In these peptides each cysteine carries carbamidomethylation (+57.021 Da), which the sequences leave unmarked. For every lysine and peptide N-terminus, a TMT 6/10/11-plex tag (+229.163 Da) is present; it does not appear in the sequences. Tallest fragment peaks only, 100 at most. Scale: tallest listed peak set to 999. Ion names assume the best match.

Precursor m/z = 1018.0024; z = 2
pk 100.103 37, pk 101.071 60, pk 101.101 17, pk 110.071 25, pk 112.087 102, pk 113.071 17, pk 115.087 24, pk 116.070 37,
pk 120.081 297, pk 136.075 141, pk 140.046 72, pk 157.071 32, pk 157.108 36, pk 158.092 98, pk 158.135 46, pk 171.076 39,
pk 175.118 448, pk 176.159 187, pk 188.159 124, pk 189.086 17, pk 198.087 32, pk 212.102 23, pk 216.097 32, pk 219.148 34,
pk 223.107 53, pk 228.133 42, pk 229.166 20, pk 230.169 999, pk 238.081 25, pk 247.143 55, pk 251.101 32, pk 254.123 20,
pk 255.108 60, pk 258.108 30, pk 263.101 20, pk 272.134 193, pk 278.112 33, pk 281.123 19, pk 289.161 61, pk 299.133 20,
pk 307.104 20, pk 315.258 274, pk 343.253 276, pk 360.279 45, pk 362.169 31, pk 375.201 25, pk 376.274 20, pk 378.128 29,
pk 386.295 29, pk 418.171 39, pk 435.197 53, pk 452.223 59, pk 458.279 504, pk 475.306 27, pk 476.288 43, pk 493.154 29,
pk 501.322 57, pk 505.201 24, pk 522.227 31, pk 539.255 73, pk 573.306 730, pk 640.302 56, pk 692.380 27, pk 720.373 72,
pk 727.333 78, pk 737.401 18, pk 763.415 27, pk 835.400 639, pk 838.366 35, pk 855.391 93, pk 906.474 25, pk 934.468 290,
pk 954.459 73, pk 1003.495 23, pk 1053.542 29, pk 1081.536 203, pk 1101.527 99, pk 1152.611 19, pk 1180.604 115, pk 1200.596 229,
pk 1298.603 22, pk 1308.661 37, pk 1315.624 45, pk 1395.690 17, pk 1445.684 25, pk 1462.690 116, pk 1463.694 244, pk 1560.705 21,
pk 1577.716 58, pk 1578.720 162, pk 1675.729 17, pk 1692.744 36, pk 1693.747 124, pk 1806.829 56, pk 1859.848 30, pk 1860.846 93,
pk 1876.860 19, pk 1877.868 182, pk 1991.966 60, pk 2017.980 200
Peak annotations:
* 101.071 = imm Q
* 112.087 = imm R-NH3
* 120.081 = imm F
* 136.075 = imm Y
* 157.108 = y1-H2O
* 158.092 = y1-NH3
* 171.076 = int(ST-H2O)
* 175.118 = y1
* 189.086 = int(ST)
* 198.087 = int(QS-H2O)
* 216.097 = int(QS)
* 219.148 = int(VF-CO)
* 223.107 = int(SY-CO)
* 228.133 = int(VQ)
* 230.169 = cleaved tag
* 247.143 = int(VF)
* 251.101 = int(SY)
* 263.101 = int(DF)
* 272.134 = y2-NH3
* 278.112 = int(YN)
* 289.161 = y2
* 315.258 = a1
* 343.253 = b1
* 362.169 = int(FDV)
* 375.201 = int(FVQ)
* 378.128 = int(DDF)
* 435.197 = y3-NH3
* 452.223 = y3
* 458.279 = b2
* 493.154 = int(DDFD)
* 522.227 = y4-NH3
* 539.255 = y4
* 573.306 = b3
* 640.302 = y5
* 692.380 = a4
* 720.373 = b4
* 727.333 = y6
* 835.400 = b5
* 838.366 = y7-NH3
* 855.391 = y7
* 906.474 = a6
* 934.468 = b6
* 954.459 = y8
* 1053.542 = a7
* 1081.536 = b7
* 1101.527 = y9
* 1152.611 = a8
* 1180.604 = b8
* 1200.596 = y10
* 1298.603 = y11-NH3
* 1308.661 = b9
* 1315.624 = y11
* 1395.690 = b10
* 1462.690 = y12
* 1577.716 = y13
* 1675.729 = y14-NH3
* 1692.744 = y14
Interpretation: LDDFDVFVQSTSYNR
Probability: 0.99
Error: +0.3 ppm; Intensity explained: 75%; Bonds covered: 14 of 14; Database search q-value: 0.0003; Taxon: Nematostella vectensis; Order not fixed by the main ion series: none

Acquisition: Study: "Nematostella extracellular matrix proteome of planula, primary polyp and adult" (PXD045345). Sampled organism(s): Nematostella vectensis. Conditions of this sample: material: decellularized mesoglea (extracellular matrix). The digesting enzyme was trypsin. MS instrument: Q Exactive.